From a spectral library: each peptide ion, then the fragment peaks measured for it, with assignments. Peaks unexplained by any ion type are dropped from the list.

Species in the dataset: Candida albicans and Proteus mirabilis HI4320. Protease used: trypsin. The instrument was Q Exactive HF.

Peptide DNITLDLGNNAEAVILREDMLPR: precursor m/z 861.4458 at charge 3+
```text
143.118   83 int LG-CO
158.092   42 y1-NH3
171.112   49 int LG
175.118   162 y1
183.150   101 int LP-CO
187.144   173 int IT-CO
197.128   65 int IT-H2O
200.139   52 int NI-CO
201.123   107 int LD-CO
202.081   151 a2
211.144   74 int LP
212.067   150 b2-H2O
213.050   132 b2-NH3
215.139   125 int IT
228.133   68 int NI
229.118   89 int LD
230.077   999 b2
255.144   203 y2-NH3
272.170   154 y2
312.155   84 int TLD-H2O
315.166   73 a3
326.134   41 b3-NH3
330.165   131 int TLD
343.160   146 b3
385.255   76 y3
426.198   205 b4-H2O
427.187   125 b4-NH3
444.207   78 b4
516.296   578 y4
631.324   50 y5
760.369   52 y6
899.467   164 y16++
956.011   109 y17++
1012.522   36 y8-NH3
1013.513   111 y18++
1120.581   89 y20++
1125.605   69 y9-NH3
```
Match confidence: high, 99%

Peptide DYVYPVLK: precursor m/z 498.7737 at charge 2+
```text
129.102   170 y1-H2O
130.086   76 y1-NH3
136.075   999 immonium Y
147.112   107 y1
169.133   214 int PV-CO
197.128   275 int PV
242.184   60 y2-H2O
251.102   899 a2
260.196   226 y2
279.097   159 b2
310.211   115 int PVL
360.190   72 int VYP
456.318   217 y4
619.375   115 y5
```
Match confidence: high, 99%

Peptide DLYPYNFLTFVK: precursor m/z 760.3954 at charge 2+
```text
120.081   135 immonium F
130.087   73 y1-NH3
136.076   999 immonium Y
147.113   65 y1
201.123   618 a2
229.118   168 b2
233.128   191 int YP-CO
246.182   62 y2
261.123   58 int YP
375.166   158 int PYN
393.252   46 y3
494.304   84 y4
522.234   89 int PYNF
868.481   44 y7
1031.551   61 y8
1128.599   65 y9
1129.603   72 y9 iso1
```
Match confidence: high, 99%

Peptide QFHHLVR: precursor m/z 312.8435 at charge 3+
```text
120.081   919 immonium F
157.109   65 y1-H2O
158.093   197 y1-NH3
175.119   999 y1
185.165   226 int LV-CO
213.160   82 int LV
223.156   291 int HL-CO
247.130   112 int HH-CO
251.151   397 int HL
257.138   57 int FH-CO
257.164   122 y2-NH3
258.124   225 b2-H2O
262.669   187 y4++
274.188   594 y2
275.124   123 int HH
285.135   118 int FH
331.200   77 y5++
370.246   51 y3-NH3
387.272   779 y3
395.182   149 b3-H2O
396.167   164 b3-NH3
507.305   69 y4-NH3
524.331   636 y4
```
Match confidence: high, 99%

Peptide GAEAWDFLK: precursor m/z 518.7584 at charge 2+
```text
120.081   800 immonium F
129.066   989 b2
129.102   708 y1-H2O
130.085   422 y1-NH3
147.112   704 y1
159.091   999 immonium W
260.196   576 y2
302.112   633 int WD
373.151   646 int AWD
407.265   342 y3
449.184   198 int WDF
522.293   429 y4
708.371   354 y5
```
Match confidence: high, 99%